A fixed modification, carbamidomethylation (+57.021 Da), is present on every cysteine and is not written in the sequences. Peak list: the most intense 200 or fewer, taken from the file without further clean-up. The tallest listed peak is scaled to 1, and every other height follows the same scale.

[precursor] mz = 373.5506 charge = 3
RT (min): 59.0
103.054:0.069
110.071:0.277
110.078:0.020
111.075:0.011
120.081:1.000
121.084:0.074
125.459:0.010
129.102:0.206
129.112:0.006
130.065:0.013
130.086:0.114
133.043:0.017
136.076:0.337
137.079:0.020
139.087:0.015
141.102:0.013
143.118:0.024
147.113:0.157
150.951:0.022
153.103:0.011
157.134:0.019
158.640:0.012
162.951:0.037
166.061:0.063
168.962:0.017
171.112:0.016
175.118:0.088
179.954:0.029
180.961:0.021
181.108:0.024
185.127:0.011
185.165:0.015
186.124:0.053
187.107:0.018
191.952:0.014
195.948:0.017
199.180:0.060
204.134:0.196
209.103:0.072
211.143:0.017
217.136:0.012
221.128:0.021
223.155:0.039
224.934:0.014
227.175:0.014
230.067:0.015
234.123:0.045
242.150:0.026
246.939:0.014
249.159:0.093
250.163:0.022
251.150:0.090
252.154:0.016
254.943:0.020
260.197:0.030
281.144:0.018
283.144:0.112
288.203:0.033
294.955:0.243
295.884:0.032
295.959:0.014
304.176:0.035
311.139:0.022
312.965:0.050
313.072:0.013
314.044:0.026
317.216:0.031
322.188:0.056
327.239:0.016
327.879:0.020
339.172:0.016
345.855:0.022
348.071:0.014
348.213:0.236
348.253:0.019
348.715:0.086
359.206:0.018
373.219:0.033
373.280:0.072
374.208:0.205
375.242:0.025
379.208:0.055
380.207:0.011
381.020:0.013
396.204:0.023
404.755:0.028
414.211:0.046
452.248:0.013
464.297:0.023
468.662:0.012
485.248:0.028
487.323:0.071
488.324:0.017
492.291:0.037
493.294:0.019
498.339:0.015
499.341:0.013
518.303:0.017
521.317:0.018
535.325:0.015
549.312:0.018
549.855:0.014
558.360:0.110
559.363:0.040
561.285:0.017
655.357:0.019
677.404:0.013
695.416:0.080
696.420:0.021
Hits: {"FYIHAIGIGK": "confident, 99%"}
PTMs: none
Formula: C55H83N13O12
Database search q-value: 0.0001
Protein: Serine protease FAM111A (FAM111A, Q96PZ2)
Protein positions: 184-193
Precursor neutral mass: 1117.630 Da
Order not fixed by the main ion series: F1-Y2, I6-G7
Interpreted peaks: 110.071 = Imm-H, 111.075 = Imm-H+i, 120.081 = Imm-F, 121.084 = Imm-F+i, 129.102 = y1-18, 130.086 = y1-17, 136.076 = Imm-Y, 137.079 = Imm-Y+i, 143.118 = IG-28 internal, 147.113 = y1, 157.134 = AI-28 internal, 171.112 = IG internal, 181.108 = HA-28 internal, 185.127 = AI internal, 186.124 = y2-18, 187.107 = y2-17, 204.134 = y2, 209.103 = HA internal, 223.155 = IH-28 internal, 242.150 = AIG internal, 251.150 = IH internal, 252.154 = IH internal+i, 281.144 = b4(2+), 283.144 = a2, 311.139 = b2, 317.216 = y3, 322.188 = IHA internal, 348.213 = y7(2+), 348.715 = y7(2+)+i, 379.208 = HAIG internal, 404.755 = y8(2+), 414.211 = YIH internal, 485.248 = YIHA internal, 487.323 = y5, 488.324 = y5+i, 558.360 = y6, 559.363 = y6+i, 561.285 = b4, 695.416 = y7, 696.420 = y7+i

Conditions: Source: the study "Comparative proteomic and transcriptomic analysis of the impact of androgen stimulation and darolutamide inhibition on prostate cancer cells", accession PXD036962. The sample was sourced from Homo sapiens. Recorded for this sample: strain: VCaP; material: prostate cancer cell line. Protease: trypsin. The peptide ions were fragmented by HCD; the mass spectrometer was Q Exactive Plus.